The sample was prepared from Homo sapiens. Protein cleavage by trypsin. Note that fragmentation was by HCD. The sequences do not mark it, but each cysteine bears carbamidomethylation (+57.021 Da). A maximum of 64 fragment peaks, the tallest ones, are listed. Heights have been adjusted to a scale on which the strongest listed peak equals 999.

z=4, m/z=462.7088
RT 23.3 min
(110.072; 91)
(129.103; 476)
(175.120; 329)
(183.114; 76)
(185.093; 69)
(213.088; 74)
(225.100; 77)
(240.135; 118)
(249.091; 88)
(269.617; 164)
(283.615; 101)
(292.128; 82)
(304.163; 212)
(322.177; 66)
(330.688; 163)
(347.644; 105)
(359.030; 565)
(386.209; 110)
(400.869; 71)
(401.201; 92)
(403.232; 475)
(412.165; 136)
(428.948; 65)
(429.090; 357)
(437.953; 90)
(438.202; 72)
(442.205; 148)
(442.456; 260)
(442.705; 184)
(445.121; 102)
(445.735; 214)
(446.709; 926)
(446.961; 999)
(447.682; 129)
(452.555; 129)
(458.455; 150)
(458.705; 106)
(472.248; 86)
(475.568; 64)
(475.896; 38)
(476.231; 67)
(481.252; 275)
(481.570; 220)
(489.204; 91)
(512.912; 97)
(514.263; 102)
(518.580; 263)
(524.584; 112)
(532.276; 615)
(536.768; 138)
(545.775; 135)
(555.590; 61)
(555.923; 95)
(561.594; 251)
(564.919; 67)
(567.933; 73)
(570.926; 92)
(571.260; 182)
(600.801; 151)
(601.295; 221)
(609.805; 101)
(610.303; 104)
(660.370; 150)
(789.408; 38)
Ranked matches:
* M(ox)EESHQEATEKEVER	0.99
PTMs: oxidation on M1; Calculated mass: 1846.8003 Da; Cleavages seen: 13 of 14; Protein match: Non-structural maintenance of chromosomes element 4 homolog A (NSMCE4A, Q9NXX6); Protein positions: 255-269; Protein's organism: Homo sapiens; Measured neutral mass: 1846.806 Da
Annotated peaks:
Imm-H: 110.072
y1: 175.120
b2-CH4SO: 213.088
a2: 249.091
y2: 304.163
y5-NH3(2+): 322.177
y5(2+): 330.688
y3-NH3: 386.209
y3: 403.232
y7(2+): 445.735
precursor-CH4SO(4+): 446.709
precursor-CH4SO(4+)+i: 446.961
y11(3+): 452.555
precursor-NH3(4+): 458.455
precursor-NH3(4+)+i: 458.705
y8-H2O(2+): 472.248
y8(2+): 481.252
y12(3+): 481.570
y4-H2O: 514.263
y13(3+): 524.584
y4: 532.276
y9-H2O(2+): 536.768
y9(2+): 545.775
y10-H2O(2+): 600.801
y10-NH3(2+): 601.295
y10(2+): 609.805
y10(2+)+i: 610.303
y5: 660.370
y6: 789.408